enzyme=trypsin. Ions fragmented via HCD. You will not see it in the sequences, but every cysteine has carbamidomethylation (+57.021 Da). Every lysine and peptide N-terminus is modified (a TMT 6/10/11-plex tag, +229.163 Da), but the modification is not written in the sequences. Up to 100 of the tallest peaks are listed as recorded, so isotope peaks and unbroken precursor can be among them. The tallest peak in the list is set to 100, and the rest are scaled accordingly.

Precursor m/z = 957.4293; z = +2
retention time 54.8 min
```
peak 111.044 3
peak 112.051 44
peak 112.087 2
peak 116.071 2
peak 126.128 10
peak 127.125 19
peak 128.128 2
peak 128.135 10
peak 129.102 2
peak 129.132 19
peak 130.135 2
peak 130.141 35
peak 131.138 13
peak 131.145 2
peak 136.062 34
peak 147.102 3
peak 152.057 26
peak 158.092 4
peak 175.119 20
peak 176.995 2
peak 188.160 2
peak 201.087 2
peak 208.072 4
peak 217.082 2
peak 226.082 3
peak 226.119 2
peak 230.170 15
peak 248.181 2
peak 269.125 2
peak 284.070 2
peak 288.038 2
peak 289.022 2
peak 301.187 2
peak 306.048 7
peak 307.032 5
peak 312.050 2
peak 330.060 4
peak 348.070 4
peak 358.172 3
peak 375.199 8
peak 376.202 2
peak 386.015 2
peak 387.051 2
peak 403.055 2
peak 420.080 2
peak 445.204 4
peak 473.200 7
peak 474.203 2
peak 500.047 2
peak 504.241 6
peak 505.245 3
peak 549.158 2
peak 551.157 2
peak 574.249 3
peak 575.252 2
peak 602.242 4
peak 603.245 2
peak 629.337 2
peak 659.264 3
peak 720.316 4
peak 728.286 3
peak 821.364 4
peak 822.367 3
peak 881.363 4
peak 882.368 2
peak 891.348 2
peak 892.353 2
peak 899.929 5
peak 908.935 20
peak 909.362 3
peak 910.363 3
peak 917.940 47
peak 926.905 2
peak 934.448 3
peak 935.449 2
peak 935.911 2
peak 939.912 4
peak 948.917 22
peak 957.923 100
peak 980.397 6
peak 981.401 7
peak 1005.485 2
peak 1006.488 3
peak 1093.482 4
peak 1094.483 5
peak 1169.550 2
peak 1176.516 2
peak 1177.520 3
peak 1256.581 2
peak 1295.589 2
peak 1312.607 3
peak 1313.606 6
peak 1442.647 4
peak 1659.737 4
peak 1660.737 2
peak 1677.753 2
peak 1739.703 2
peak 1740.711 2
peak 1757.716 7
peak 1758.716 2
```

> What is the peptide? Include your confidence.
Y[+79.9663]EGSYALTSEEAER
Conf.: high, 99%

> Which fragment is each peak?
| m/z | ion |
|---|---|
| 112.087 | immonium R-NH3 |
| 126.128 | tag reporter |
| 127.125 | tag reporter |
| 128.128 | tag reporter |
| 128.135 | tag reporter |
| 129.132 | tag reporter |
| 130.135 | tag reporter |
| 130.141 | tag reporter |
| 131.138 | tag reporter |
| 131.145 | tag reporter |
| 158.092 | y1-NH3 |
| 175.119 | y1 |
| 230.170 | whole tag |
| 358.172 | y3-NH3 |
| 375.199 | y3 |
| 376.202 | y3 M+1 |
| 445.204 | a1 |
| 473.200 | b1 |
| 474.203 | b1 M+1 |
| 504.241 | y4 |
| 505.245 | y4 M+1 |
| 574.249 | a2 |
| 575.252 | a2 M+1 |
| 602.242 | b2 |
| 603.245 | b2 M+1 |
| 659.264 | b3 |
| 720.316 | y6 |
| 728.286 | b4-H2O |
| 821.364 | y7 |
| 822.367 | y7 M+1 |
| 881.363 | a5 |
| 882.368 | a5 M+1 |
| 891.348 | b5-H2O |
| 909.362 | b5 |
| 934.448 | y8 |
| 935.449 | y8 M+1 |
| 948.917 | precursor-NH3++ |
| 980.397 | b6 |
| 981.401 | b6 M+1 |
| 1005.485 | y9 |
| 1093.482 | b7 |
| 1094.483 | b7 M+1 |
| 1176.516 | b8-H2O |
| 1177.520 | b8-H2O M+1 |
| 1312.607 | y12 |

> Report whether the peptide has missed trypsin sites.
None present.